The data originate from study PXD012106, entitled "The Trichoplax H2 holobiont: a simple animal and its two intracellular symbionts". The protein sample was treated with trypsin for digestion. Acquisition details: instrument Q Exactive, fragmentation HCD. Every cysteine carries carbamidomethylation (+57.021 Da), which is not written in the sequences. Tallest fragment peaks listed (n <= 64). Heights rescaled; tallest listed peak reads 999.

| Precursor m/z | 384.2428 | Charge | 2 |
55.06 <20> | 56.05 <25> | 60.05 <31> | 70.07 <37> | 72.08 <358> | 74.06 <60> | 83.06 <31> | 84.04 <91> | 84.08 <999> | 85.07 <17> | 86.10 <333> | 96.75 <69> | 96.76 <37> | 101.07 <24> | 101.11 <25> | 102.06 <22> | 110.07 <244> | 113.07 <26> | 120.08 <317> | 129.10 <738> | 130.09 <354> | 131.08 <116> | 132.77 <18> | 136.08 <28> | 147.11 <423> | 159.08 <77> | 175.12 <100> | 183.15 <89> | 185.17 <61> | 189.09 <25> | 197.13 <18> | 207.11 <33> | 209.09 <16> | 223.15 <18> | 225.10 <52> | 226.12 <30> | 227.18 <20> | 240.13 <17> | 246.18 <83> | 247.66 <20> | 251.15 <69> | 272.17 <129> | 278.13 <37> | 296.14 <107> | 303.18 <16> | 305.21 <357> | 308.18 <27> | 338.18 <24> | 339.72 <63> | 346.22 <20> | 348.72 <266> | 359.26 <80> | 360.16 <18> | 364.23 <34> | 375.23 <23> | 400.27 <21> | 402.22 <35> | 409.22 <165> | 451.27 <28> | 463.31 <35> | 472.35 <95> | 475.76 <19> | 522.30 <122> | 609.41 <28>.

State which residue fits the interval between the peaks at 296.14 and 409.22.
Between the peaks lies a gap of 113.08, matching leucine or isoleucine (L/I), for which the residue mass is 113.08.

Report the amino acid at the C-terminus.
The residue is lysine (K).

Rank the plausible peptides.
{"ASHLLVK": "99%"}

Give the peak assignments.
60.05	imm S
72.08	imm V
84.08	imm K-NH3
86.10	imm L/I
101.11	imm K
110.07	imm H
129.10	y1-H2O
130.09	y1-NH3
131.08	a2
147.11	y1
159.08	b2
223.15	internal HL-CO
225.10	internal SH
227.18	internal LL
246.18	y2
251.15	internal HL
278.13	b3-H2O
296.14	b3
305.21	y5^2
338.18	internal SHL
339.72	y6-H2O^2
348.72	y6^2
359.26	y3
364.23	internal HLL
375.23	parent-H2O^2
409.22	b4
451.27	internal SHLL
472.35	y4
522.30	b5
609.41	y5

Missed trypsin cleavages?
No, none.

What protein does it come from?
Peptidyl-prolyl cis-trans isomerase (TRIADDRAFT_21648, B3RP35, Trichoplax adhaerens), residues 47 to 53.

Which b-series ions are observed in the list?
b2, b3, b4 and b5.

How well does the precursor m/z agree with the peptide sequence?
Computed m/z 384.2423, giving +1.2 ppm error.